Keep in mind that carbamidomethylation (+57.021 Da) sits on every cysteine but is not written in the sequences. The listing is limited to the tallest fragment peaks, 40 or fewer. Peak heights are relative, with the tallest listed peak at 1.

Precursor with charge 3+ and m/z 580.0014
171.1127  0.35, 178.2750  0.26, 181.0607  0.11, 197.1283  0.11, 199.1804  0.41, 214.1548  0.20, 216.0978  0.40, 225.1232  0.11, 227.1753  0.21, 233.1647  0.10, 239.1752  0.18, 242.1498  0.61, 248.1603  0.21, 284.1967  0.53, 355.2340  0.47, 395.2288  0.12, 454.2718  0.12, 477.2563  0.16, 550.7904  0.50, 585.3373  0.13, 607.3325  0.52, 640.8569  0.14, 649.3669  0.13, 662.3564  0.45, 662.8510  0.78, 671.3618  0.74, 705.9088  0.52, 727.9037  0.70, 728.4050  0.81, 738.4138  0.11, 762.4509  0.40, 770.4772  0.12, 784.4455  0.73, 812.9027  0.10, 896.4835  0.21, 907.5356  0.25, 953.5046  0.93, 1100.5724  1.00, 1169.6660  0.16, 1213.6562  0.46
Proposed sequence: GILLQLFGGTNKTFTK
Reliability: firm, 99%
Not ruled out: -
PTMs: none; Chemical formula: C81H132N20O22; Theoretical neutral mass: 1736.9825 Da; Matched intensity: 80%; Precursor neutral mass: 1736.982 Da; Order not fixed by the main ion series: G1-I2, G9-T10, N11-T13, T15-K16
Fragment ions: 248.1603 = y2; 395.2288 = y3; 738.4138 = y6; 896.4835 = y8; 953.5046 = y9; 477.2563 = y9++; 1100.5724 = y10; 550.7904 = y10++; 1213.6562 = y11; 607.3325 = y11++; 671.3618 = y12++; 727.9037 = y13++; 784.4455 = y14++; 171.1127 = b2; 284.1967 = b3; 662.3564 = y12-H2O++; 662.8510 = y12-NH3++; 199.1804 = internal IL-CO; 214.1548 = internal LQ-CO; 216.0978 = internal TN; 227.1753 = internal IL; 242.1498 = internal LQ; 355.2340 = internal LLQ; 728.4050 = y13++ isotope

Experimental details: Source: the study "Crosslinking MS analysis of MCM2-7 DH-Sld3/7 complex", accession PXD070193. The sample was sourced from Saccharomyces cerevisiae. The sample: run type: fraction series; material: purified MCM2-7 double hexamer-Sld3/Sld7 protein complex; treatment: BS3 crosslinking; dose: 5 mM BS3; extract: tryptic peptides, size exclusion enriched crosslinked peptides; fraction: SEC fraction 9. Proteolytic enzyme: trypsin. Spectra were acquired on Orbitrap Fusion Lumos.